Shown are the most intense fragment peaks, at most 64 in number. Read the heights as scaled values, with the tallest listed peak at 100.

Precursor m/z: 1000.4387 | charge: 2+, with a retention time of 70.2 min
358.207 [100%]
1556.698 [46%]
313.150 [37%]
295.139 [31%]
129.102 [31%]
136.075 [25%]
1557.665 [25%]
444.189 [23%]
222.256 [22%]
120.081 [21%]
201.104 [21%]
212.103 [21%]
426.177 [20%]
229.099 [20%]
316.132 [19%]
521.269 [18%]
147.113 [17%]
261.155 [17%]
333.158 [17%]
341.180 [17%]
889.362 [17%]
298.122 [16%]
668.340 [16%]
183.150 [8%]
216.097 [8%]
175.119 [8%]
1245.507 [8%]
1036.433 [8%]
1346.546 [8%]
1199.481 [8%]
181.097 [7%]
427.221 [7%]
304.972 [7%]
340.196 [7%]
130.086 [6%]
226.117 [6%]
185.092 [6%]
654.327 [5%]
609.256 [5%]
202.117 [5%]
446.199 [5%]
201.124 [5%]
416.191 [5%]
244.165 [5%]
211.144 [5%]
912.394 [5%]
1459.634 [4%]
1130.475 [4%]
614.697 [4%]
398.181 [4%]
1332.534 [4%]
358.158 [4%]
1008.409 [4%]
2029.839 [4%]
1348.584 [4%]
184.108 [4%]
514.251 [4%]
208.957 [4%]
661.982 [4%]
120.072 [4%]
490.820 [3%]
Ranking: {"MPSQPLTDSMEDFYPNK": "99%"}
Modifications: none
Molecular formula: C87H130N20O30S2
Theoretical neutral mass: 1998.8703 Da
Error: -3.7 ppm
Matched intensity: 76%
Backbone bonds with an ion: 13 of 16
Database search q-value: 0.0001
Protein: Leucine-rich repeat and calponin homology domain-containing protein 2 (Lrch2, Q3UMG5)
Position in protein: 333-349
Neutral mass: 1998.863 Da
Order not fixed by the main ion series: M1-P2, S9-M10, E11-D12
Fragment assignments:
358.207 → y3
1556.698 → y13
313.150 → int PSQ
295.139 → int PSQ-H2O
129.102 → y1-H2O
136.075 → immonium Y
444.189 → b4
120.081 → immonium F
201.104 → a2
212.103 → int PN
426.177 → b4-H2O
229.099 → b2
316.132 → b3
521.269 → y4
147.113 → y1
261.155 → y2
341.180 → y3-NH3
298.122 → b3-H2O
668.340 → y5
183.150 → int PL-CO
216.097 → int SQ
1245.507 → y10
1346.546 → y11
340.196 → y3-H2O
130.086 → y1-NH3
226.117 → int QP
185.092 → int PS
654.327 → b6
416.191 → a4
211.144 → int PL
912.394 → y7
1459.634 → y12
1130.475 → y9
1332.534 → b12
184.108 → int PN-CO
514.251 → int PLTDS

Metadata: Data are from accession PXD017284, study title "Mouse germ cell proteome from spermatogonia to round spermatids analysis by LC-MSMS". The material is from Mus musculus. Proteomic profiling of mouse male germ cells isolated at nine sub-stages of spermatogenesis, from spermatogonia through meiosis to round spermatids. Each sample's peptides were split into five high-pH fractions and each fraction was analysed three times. Recorded for this sample: material: male germ cells; fraction: fraction 2. Digestion of the proteins employed trypsin. Precursors were fragmented using HCD; instrument: Q Exactive HF.